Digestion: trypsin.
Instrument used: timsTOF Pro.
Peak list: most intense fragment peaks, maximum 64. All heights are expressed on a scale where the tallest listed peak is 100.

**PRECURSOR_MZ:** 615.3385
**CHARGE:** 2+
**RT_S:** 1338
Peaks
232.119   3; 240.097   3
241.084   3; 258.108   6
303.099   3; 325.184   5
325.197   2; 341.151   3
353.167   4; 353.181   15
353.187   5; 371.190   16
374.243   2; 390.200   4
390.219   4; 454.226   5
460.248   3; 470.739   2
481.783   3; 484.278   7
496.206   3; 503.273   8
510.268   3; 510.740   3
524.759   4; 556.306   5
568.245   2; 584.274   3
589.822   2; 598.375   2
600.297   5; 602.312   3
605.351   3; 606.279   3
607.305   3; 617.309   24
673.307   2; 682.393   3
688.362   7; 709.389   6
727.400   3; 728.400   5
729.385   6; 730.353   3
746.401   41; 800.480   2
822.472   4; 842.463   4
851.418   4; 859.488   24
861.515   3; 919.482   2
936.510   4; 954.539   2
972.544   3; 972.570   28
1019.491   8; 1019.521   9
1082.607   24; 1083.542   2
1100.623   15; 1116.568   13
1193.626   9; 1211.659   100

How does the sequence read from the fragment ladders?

For the precursor at m/z 615.3385 in charge state 2+, the neutral mass is 1228.662 Da.

We read the y series from the C-terminus, starting from water plus a proton (19.018):
y? 390.200: +371.182 = an open gap
y? 503.273: +113.073 = L/I
y? 746.401: +243.128 = maybe D + K, or R + S; order not shown
y? 859.488: +113.087 = L/I
y? 972.570: +113.082 = L/I
y? 1100.623: +128.053 = Q
MH+ - last y ion: 129.05 = E

The b series goes from the N-terminus, and its starting value is a proton (1.007):
b2 258.108: +257.101 = maybe A + W, or C(+57.02) + P, or E + Q; order not shown
b3 371.190: +113.082 = L/I
b4 484.278: +113.088 = L/I
b6 727.400: +243.122 = maybe D + K, or R + S; order not shown
b8 954.539: +227.139 = maybe A + R, or L/I + N, or Q + V; order not shown
End of the b ladder to MH+ - H2O: 257.12 = maybe A + W, or E + K, or E + Q; order not shown

b 954.539 plus y 390.200 differs from the neutral mass plus two protons by 114.06 = N

Putting the steps together: EQLL(243.122 Da)LN(257.12 Da). This is not a full sequence. Each L may be isoleucine.

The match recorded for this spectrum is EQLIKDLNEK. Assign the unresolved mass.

243.122 = KD (calculated 243.122)
257.12 = EK (calculated 257.138)
The whole peptide comes to 1228.666 Da, against 1228.662 measured.

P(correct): 99%
Peak identities: 240.097 [b2-H2O], 241.084 [b2-NH3], 258.108 [b2], 353.181 [b3-H2O], 371.190 [b3], 390.200 [y3], 484.278 [b4], 503.273 [y4], 600.297 [y5-H2O], 709.389 [b6-H2O], 727.400 [b6], 728.400 [y6-H2O], 729.385 [y6-NH3], 746.401 [y6], 822.472 [b7-H2O], 842.463 [y7-NH3], 859.488 [y7], 936.510 [b8-H2O], 954.539 [b8], 972.570 [y8], 1082.607 [y9-H2O], 1100.623 [y9]
Likely also present: LPPAYAGDQVAK/2 at m/z 615.33, with 688.362 [y7], 1019.521 [y10], 1083.542 [b11], 1116.568 [y11]